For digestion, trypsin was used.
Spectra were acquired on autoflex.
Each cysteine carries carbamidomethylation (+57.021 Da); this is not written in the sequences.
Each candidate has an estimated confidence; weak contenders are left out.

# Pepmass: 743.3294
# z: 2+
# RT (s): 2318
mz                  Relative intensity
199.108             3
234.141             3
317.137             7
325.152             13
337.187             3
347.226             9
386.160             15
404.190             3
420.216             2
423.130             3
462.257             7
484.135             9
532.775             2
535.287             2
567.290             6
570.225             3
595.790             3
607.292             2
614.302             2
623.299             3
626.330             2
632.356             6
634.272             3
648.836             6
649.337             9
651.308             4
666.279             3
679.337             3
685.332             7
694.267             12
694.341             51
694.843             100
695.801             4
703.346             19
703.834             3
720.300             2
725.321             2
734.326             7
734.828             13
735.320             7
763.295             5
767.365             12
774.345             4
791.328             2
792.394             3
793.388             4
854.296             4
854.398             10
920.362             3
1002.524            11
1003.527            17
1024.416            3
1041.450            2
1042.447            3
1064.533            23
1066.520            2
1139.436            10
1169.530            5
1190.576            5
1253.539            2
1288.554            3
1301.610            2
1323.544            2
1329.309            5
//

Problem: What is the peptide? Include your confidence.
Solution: RCS[Phospho]PLCGLDLSK
Probability: 99%

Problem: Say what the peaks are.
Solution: 694.341: precursor-H3PO4++ | 386.160: b3-H3PO4 | 734.828: precursor-NH3++ | 694.267: b5 | 1002.524: y9 | 1139.436: b9 | 484.135: b3 | 347.226: y3 | 317.137: b2 | 734.326: precursor-H2O++ | 462.257: y4 | 632.356: y6 | 1169.530: y10 | 854.296: b6 | 666.279: a5 | 1024.416: b8 | 1042.447: b9-H3PO4 iso1 | 234.141: y2 | 792.394: y7 | 570.225: b9++ | 1041.450: b9-H3PO4

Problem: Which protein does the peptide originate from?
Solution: Hypermethylated in cancer 1 protein (HIC1, Q14526), residues 235 to 246.

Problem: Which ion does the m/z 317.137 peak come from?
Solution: At m/z 317.137 the ion is b2, which denotes the first 2 residues (RC), charge 1+.